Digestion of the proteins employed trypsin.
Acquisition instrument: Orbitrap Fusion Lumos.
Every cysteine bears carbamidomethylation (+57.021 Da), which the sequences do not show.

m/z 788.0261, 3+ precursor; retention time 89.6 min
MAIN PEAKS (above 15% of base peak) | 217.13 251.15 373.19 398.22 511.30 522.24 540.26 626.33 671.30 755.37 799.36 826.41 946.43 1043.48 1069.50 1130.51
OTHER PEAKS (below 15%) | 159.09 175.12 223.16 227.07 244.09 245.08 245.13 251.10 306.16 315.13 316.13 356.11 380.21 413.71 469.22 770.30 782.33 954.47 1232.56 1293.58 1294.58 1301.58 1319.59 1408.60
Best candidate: HLFIDEAQDYSPFQMAYMR
Assignment confidence: very high, 99%
Modifications: none
Formula: C107H152N26O31S2
Error: +0.3 ppm
Matched intensity: 97%
Bond coverage: 17 of 18
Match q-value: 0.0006
Stretches of unproven order: H1-L2
Peak assignments: 175.12 y1, 306.16 y2, 469.22 y3, 540.26 y4, 671.30 y5, 799.36 y6, 946.43 y7, 1043.48 y8, 522.24 y8^2, 1130.51 y9, 1293.58 y10, 1408.60 y11, 251.15 b2, 398.22 b3, 511.30 b4, 626.33 b5, 755.37 b6, 826.41 b7, 413.71 b7^2, 954.47 b8, 1069.50 b9, 1232.56 b10, 1319.59 b11, 782.33 y6-NH3, 380.21 b3-H2O, 1301.58 b11-H2O, 223.16 a2, 217.13 int PF-CO, 227.07 int DE-H2O, 244.09 int QD, 245.08 int DE, 245.13 int PF, 251.10 int YS, 315.13 int AQD, 373.19 int PFQ, 1294.58 y10 isotope